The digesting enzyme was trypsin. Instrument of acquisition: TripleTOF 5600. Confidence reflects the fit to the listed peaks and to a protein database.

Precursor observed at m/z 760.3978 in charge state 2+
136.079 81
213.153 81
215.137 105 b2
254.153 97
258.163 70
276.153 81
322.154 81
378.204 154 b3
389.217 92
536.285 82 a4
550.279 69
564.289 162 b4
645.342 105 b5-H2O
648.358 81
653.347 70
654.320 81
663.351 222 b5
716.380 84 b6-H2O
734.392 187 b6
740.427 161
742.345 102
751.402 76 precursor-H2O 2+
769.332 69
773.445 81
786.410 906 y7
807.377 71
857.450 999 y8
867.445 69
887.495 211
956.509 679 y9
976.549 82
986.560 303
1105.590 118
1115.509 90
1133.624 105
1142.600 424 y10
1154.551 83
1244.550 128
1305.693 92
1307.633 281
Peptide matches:
1) TLYWVAPLNTDAR, probability 0.90
Chemical formula: C70H106N18O20; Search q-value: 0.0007; Order not fixed by the main ion series: T1-L2, P7-R13